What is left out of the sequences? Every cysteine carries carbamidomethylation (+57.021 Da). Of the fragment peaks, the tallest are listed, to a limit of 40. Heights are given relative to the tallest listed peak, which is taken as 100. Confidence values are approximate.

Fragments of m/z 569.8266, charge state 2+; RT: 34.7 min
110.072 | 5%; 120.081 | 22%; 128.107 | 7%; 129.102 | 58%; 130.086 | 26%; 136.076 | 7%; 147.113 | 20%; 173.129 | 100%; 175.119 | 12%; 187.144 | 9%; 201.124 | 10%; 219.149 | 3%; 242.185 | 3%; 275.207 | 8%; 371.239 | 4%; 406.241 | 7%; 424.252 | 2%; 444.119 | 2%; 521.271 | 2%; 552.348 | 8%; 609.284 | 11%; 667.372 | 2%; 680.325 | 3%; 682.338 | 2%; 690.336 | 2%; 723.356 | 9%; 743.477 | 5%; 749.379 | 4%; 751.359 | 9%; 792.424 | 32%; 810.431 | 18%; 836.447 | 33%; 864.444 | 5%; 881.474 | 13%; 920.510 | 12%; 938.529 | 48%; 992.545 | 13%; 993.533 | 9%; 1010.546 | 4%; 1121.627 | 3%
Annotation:
a_2: 173.129
y_1-H2O: 129.102
y_9: 938.529
a_9: 836.447
y_1-NH3: 130.086
y_1: 147.113
b_10: 992.545
y_9-H2O: 920.510
b_6: 609.284
b_2: 201.124
b_8: 751.359
y_2: 275.207
b_9: 864.444
b_7: 680.325
int. LK: 242.185
y_6: 667.372
Peptide candidates: {"SIGTIDAALKK + a sodium ion in place of a proton (+21.982 Da) (site open)": "90%"}
Protein match: Flagellin (flaB, A0A0B7GSK7)
Protein positions: 199-209
Precursor neutral mass: 1137.639 Da

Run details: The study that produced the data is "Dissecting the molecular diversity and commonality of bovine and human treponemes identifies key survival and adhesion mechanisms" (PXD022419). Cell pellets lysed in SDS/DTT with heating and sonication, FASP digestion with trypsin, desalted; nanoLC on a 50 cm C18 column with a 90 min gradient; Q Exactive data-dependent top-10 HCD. Sample details: material: cell pellet. The enzyme used for digestion was trypsin. For these measurements the instrument was Q Exactive.